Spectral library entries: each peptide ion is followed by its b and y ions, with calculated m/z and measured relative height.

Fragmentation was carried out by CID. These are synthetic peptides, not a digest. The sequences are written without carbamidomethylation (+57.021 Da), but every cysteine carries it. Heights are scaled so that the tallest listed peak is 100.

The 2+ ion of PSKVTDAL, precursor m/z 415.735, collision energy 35
* 350.187 <100> = b7^2
* 699.367 <55> = b7
* 733.409 <44> = y7
* 628.330 <26> = b6
* 646.377 <24> = y6
* 132.102 <18> = y1
* 203.139 <17> = y2
* 513.303 <15> = b5
* 314.669 <13> = b6^2
* 313.187 <12> = b3
* 185.092 <10> = b2
* 318.166 <8> = y3
* 518.282 <3> = y5
* 323.692 <1> = y6^2

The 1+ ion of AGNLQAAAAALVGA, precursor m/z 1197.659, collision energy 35
* 1051.589 <100> = b12
* 952.521 <39> = b11
* 1108.611 <23> = b13
* 839.437 <11> = b10
* 768.400 <6> = b9
* 697.363 <2> = b8

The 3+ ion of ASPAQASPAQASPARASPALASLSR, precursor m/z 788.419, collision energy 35
* 919.498 <100> = y19^2
* 955.016 <90> = y20^2
* 875.982 <68> = y18^2
* 1019.045 <37> = y21^2
* 1054.564 <16> = y22^2
* 526.262 <11> = b6
* 692.389 <11> = y14^2
* 727.907 <11> = y15^2
* 731.873 <11> = b16^2
* 1103.090 <11> = y23^2
* 455.225 <5> = b5
* 613.294 <5> = b7
* 648.873 <5> = y13^2

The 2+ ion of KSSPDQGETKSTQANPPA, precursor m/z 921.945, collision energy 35
* 1559.730 <100> = b15
* 829.369 <54> = b8
* 284.160 <36> = y3
* 780.368 <26> = b15^2
* 515.246 <18> = b5
* 913.474 <14> = y9
* 1328.644 <14> = y13
* 1445.687 <14> = b14
* 1058.511 <11> = b10
* 1014.521 <10> = y10
* 877.421 <8> = b17^2
* 1200.585 <6> = y12
* 1374.650 <6> = b13
* 770.866 <5> = y15^2
* 814.382 <5> = y16^2
* 398.203 <4> = y4
* 723.347 <4> = b14^2
* 1246.591 <4> = b12
* 1540.724 <4> = y15
* 930.416 <3> = b9
* 643.305 <2> = b6
* 698.347 <2> = y7
* 700.326 <2> = b7
* 785.379 <2> = y8
* 857.898 <2> = y17^2
* 1143.564 <2> = y11
* 1145.543 <1> = b11

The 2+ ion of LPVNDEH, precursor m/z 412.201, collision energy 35
* 355.659 <100> = y6^2
* 613.258 <20> = y5
* 539.282 <16> = b5
* 710.310 <13> = y6
* 285.119 <10> = y2
* 514.189 <10> = y4
* 211.144 <6> = b2
* 156.077 <3> = y1
* 307.132 <3> = y5^2
* 310.213 <2> = b3
* 400.146 <2> = y3
* 668.325 <2> = b6

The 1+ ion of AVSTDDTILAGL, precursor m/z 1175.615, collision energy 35
* 987.499 <100> = b10
* 916.462 <36> = b9
* 1044.521 <34> = b11
* 803.378 <28> = b8
* 817.430 <14> = y8
* 1005.510 <6> = y10
* 587.376 <3> = y6
* 690.294 <3> = b7
* 702.403 <3> = y7
* 486.329 <2> = y5
* 589.246 <2> = b6
* 918.478 <2> = y9
* 474.219 <1> = b5

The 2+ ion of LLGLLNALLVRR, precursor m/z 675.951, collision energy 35
* 1176.783 <100> = b11
* 562.867 <67> = y10^2
* 284.197 <55> = b3
* 619.409 <29> = y11^2
* 841.537 <27> = y7
* 397.281 <25> = b4
* 477.814 <24> = y8^2
* 227.175 <19> = b2
* 534.356 <19> = y9^2
* 656.457 <19> = y5
* 727.494 <18> = y6
* 954.621 <18> = y8
* 543.373 <15> = y4
* 1124.726 <12> = y10
* 695.445 <11> = b7
* 421.272 <10> = y7^2
* 430.288 <10> = y3
* 510.365 <9> = b5
* 624.408 <9> = b6
* 808.529 <9> = b8
* 331.220 <6> = y2
* 921.613 <5> = b9
* 1020.682 <4> = b10
* 364.250 <2> = y6^2
* 588.895 <1> = b11^2

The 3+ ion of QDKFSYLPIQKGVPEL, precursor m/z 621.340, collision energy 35
* 752.912 <100> = b13^2
* 358.197 <28> = y3
* 490.792 <19> = y9^2
* 865.959 <10> = b15^2
* 882.436 <9> = b7
* 980.578 <8> = y9
* 441.721 <7> = b7^2
* 883.525 <5> = y8
* 547.334 <4> = y10^2
* 770.441 <4> = y7
* 490.248 <2> = b8^2
* 546.790 <2> = b9^2
* 674.867 <2> = b11^2
* 769.352 <2> = b6
* 801.438 <2> = b14^2
* 867.477 <2> = y15^2
* 606.288 <1> = b5